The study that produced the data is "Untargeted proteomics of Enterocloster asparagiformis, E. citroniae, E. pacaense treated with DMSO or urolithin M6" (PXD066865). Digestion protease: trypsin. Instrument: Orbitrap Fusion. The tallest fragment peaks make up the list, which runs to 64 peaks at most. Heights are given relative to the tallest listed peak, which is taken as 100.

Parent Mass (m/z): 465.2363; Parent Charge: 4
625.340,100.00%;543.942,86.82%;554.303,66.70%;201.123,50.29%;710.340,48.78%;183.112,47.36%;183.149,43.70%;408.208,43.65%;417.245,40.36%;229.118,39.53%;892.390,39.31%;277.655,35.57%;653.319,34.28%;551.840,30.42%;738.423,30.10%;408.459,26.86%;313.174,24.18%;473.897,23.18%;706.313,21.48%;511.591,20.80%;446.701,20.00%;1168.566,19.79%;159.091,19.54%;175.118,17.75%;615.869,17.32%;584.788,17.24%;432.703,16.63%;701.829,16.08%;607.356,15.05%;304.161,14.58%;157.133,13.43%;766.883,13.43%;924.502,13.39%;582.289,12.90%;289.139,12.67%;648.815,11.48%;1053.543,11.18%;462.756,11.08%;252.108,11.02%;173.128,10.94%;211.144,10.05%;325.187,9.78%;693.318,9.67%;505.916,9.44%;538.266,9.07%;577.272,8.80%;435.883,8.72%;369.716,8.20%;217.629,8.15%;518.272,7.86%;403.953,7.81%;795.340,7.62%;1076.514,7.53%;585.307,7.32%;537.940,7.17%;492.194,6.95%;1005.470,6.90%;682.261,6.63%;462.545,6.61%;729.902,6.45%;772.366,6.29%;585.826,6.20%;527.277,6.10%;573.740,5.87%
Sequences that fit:
- LDPINHDEWIAHIER - high
Modifications: none | Theoretical neutral mass: 1856.9169 Da | Precursor mass error: -0.5 ppm | Intensity explained: 73% | Residues whose order the peaks leave open: none
Ions assigned:
625.340,100.00% <y5>;543.942,86.82% <y13^3+>;554.303,66.70% <y4>;201.123,50.29% <a2>;710.340,48.78% <y11^2+>;183.112,47.36% <unknown>;183.149,43.70% <int. PI-CO>;408.208,43.65% <y13^4+>;417.245,40.36% <y3>;229.118,39.53% <b2>;892.390,39.31% <unknown>;277.655,35.57% <y4^2+>;653.319,34.28% <y10^2+>;551.840,30.42% <unknown>;738.423,30.10% <y6>;408.459,26.86% <y13^4+ isotope>;313.174,24.18% <y5^2+>;473.897,23.18% <y11^3+>;706.313,21.48% <int. PINHDE>;511.591,20.80% <y12^3+>;446.701,20.00% <unknown>;1168.566,19.79% <y9>;159.091,19.54% <imm(W)>;175.118,17.75% <y1>;615.869,17.32% <unknown>;584.788,17.24% <y9^2+>;432.703,16.63% <unknown>;701.829,16.08% <y11-NH3^2+>;607.356,15.05% <unknown>;304.161,14.58% <y2>;157.133,13.43% <unknown>;766.883,13.43% <y12^2+>;924.502,13.39% <y7>;582.289,12.90% <y14^3+>;289.139,12.67% <unknown>;648.815,11.48% <unknown>;1053.543,11.18% <y8>;462.756,11.08% <y7^2+>;252.108,11.02% <int. NH>;173.128,10.94% <unknown>;211.144,10.05% <int. PI>;325.187,9.78% <int. PIN>;693.318,9.67% <unknown>;505.916,9.44% <unknown>;538.266,9.07% <unknown>;577.272,8.80% <int. PINHD>;435.883,8.72% <y10^3+>;369.716,8.20% <y6^2+>;217.629,8.15% <unknown>;518.272,7.86% <y8-H2O^2+>;403.953,7.81% <unknown>;795.340,7.62% <unknown>;1076.514,7.53% <unknown>;585.307,7.32% <unknown>;537.940,7.17% <unknown>;492.194,6.95% <unknown>;1005.470,6.90% <unknown>;682.261,6.63% <unknown>;462.545,6.61% <unknown>;729.902,6.45% <unknown>;772.366,6.29% <unknown>;585.826,6.20% <unknown>;527.277,6.10% <y8^2+>;573.740,5.87% <unknown>